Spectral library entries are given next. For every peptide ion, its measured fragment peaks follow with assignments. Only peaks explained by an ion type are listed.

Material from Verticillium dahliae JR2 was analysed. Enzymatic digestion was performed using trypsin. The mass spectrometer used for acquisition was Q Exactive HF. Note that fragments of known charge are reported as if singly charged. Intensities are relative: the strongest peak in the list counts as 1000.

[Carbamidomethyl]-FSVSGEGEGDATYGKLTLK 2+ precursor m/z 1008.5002
```text
2015.991;293 = parent,
1811.905;93 = y_18,
1724.873;213 = y_17,
1655.751;25 = b_16,
1625.800;634 = y_16,
1607.793;70 = y_16-H2O,
1538.769;338 = y_15,
1481.744;58 = y_14,
1463.735;24 = y_14-H2O,
1352.705;387 = y_13,
1334.693;35 = y_13-H2O,
1295.696;47 = y_12,
1166.643;322 = y_11,
1109.623;55 = y_10,
994.594;234 = y_9,
923.555;112 = y_8,
850.350;23 = b_8,
822.510;137 = y_7,
721.313;27 = b_7,
664.288;91 = b_6,
659.446;208 = y_6,
636.295;25 = a_6,
602.425;56 = y_5,
535.252;22 = b_5,
517.242;89 = b_5-H2O,
478.232;100 = b_4,
474.329;139 = y_4,
456.320;27 = y_4-H2O,
391.199;65 = b_3,
373.187;541 = b_3-H2O,
361.244;162 = y_3,
349.187;21 = int YGK,
292.129;409 = b_2,
274.119;1000 = b_2-H2O,
264.134;152 = a_2,
260.197;89 = y_2,
187.108;42 = int SV,
187.071;41 = int GE,
186.124;27 = int GK,
177.102;791 = a_1,
159.113;20 = int SV-CO,
147.113;82 = y_1
```
Certainty: fairly confident

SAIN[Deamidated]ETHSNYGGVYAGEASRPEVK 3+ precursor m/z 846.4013
```text
2379.115;48 = y_22,
2292.002;33 = b_22,
1783.858;72 = y_17,
1494.661;31 = b_14,
1419.707;72 = y_14,
1331.587;325 = b_13,
1313.563;41 = b_13-H2O,
1303.593;126 = a_13,
1232.518;417 = b_12,
1214.501;33 = b_12-H2O,
1206.611;595 = y_11,
1190.062;26 = y_22++,
1175.507;37 = b_11,
1133.531;81 = y_21++,
1118.473;46 = b_10,
1043.548;694 = y_10,
1026.517;18 = y_10-NH3,
1025.536;27 = y_10-H2O,
972.512;1000 = y_9,
960.965;36 = y_18++,
954.492;35 = y_9-H2O,
915.480;152 = y_8,
786.448;308 = y_7,
768.437;16 = y_7-H2O,
754.336;61 = b_7,
736.328;18 = b_7-H2O,
715.416;104 = y_6,
710.363;30 = y_14++,
628.378;48 = y_5,
483.181;17 = int N[Deamidated]ETH,
472.277;130 = y_4,
458.250;16 = y_8++,
455.190;43 = int ETHS,
292.129;30 = int YAG,
272.161;66 = b_3,
258.109;16 = int AGE,
246.181;232 = y_2,
239.114;39 = int TH,
235.108;80 = int YA,
214.118;31 = int GGV,
207.113;110 = int YA-CO
```
Certainty: fairly confident

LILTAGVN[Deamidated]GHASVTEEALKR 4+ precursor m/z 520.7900
```text
1740.882;58 = y_17,
1722.861;14 = y_17-H2O,
1639.840;234 = y_16,
1568.801;243 = y_15,
1511.775;46 = y_14,
1412.712;323 = y_13,
1394.697;53 = y_13-H2O,
1297.687;134 = y_12,
1240.666;93 = y_11,
1103.606;268 = y_10,
1032.568;304 = y_9,
945.540;98 = y_8,
846.465;211 = y_7,
811.907;26 = y_16-NH3++,
811.416;30 = y_16-H2O++,
776.390;13 = y_15-NH3++,
775.901;13 = y_15-H2O++,
745.420;76 = y_6,
616.377;133 = y_5,
487.335;138 = y_4,
471.581;14 = y_13+++,
416.297;57 = y_3,
381.150;71 = int N[Deamidated]GHA,
353.157;29 = int GHAS,
329.183;22 = int TAGV,
310.115;94 = int N[Deamidated]GH,
303.214;54 = y_2,
299.687;13 = y_5-H2O++,
266.125;26 = int GHA,
230.114;102 = int TAG,
228.135;14 = int AGV,
227.175;362 = b_2,
215.139;148 = int LT,
209.103;23 = int HA,
199.181;1000 = a_2,
197.129;165 = int LT-H2O,
195.089;43 = int GH,
187.144;206 = int LT-CO,
175.119;159 = y_1,
173.092;112 = int TA,
155.081;13 = int TA-H2O,
145.097;190 = int TA-CO
```
Certainty: confident

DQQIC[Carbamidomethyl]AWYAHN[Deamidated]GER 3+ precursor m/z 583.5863
```text
1264.515;126 = y_10,
1104.485;131 = y_9,
847.371;620 = y_7,
684.308;561 = y_6,
613.271;485 = y_5,
476.211;838 = y_4,
458.199;131 = y_4-H2O,
418.154;241 = int C[Carbamidomethyl]AW,
372.152;253 = b_3,
361.184;1000 = y_3,
355.125;161 = b_3-NH3,
345.160;142 = int IC[Carbamidomethyl]A,
307.138;157 = y_5++,
244.093;700 = b_2,
227.066;251 = b_2-NH3,
226.082;194 = b_2-H2O,
175.119;515 = y_1,
159.092;309 = immonium W,
136.076;968 = immonium Y,
133.044;248 = immonium C(cam)
```
Certainty: confident